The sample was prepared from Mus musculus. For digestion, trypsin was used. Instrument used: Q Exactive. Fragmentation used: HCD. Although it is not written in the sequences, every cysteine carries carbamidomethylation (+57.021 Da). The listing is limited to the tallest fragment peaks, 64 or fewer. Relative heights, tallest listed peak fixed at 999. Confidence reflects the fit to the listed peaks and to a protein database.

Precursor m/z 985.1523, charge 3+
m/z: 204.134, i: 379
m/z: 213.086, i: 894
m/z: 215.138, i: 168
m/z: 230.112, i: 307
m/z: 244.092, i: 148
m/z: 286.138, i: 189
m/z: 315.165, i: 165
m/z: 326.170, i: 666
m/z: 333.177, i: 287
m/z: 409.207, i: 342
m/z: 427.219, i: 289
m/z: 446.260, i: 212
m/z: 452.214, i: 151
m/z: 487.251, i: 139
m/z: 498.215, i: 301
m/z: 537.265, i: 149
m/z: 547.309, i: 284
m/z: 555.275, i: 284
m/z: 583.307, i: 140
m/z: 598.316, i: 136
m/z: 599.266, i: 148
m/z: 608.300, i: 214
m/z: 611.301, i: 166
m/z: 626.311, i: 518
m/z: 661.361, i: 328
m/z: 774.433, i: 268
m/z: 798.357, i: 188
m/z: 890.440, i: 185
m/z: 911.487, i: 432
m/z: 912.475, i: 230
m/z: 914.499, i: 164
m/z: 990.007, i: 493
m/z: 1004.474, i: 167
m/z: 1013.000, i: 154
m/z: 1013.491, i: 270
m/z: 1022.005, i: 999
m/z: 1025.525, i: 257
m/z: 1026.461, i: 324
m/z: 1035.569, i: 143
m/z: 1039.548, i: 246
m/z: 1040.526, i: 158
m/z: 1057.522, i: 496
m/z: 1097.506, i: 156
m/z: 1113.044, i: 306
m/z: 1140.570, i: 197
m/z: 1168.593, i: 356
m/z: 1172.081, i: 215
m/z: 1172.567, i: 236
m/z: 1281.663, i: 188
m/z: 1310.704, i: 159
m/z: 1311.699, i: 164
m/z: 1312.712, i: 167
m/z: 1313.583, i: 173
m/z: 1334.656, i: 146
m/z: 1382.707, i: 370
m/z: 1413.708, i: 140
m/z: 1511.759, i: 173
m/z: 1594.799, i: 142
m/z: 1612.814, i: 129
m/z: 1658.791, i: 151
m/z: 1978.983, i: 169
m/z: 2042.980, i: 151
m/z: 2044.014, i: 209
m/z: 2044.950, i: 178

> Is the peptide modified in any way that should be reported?
Yes, this peptide carries oxidation on M14.

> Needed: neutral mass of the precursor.
The expression (m/z − 1.00728) × 3 evaluates to 2952.435 Da.

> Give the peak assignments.
- 204.13: y2
- 213.09: internal PD
- 215.14: internal LT
- 230.11: internal TQ
- 286.14: b3
- 315.17: y3-H2O
- 326.17: internal DIP
- 333.18: y3
- 427.22: internal PDLT
- 446.26: y4
- 498.22: b5
- 547.31: y5
- 555.28: internal PDLTQ
- 583.31: a6
- 611.30: b6
- 626.31: internal PDLTQA
- 661.36: y6
- 774.43: y7
- 911.49: y8
- 990.01: y18-CH4SO^2+
- 1013.00: y18-H2O^2+
- 1013.49: y18-NH3^2+
- 1022.01: y18^2+
- 1025.53: y19-CH4SO^2+
- 1039.55: y9
- 1057.52: y19^2+
- 1113.04: y20-NH3^2+
- 1168.59: y10
- 1172.08: y21^2+
- 1281.66: y11
- 1334.66: y24^2+
- 1382.71: y12
- 1511.76: y13
- 1594.80: y14-CH4SO
- 1658.79: y14
- 2042.98: b19

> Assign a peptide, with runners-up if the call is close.
1) GDIPDLTQAPSSLM(ox)ETLEQHLNTLEGK [almost certain, 99%]

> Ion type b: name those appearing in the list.
b3, b5, b6 and b19.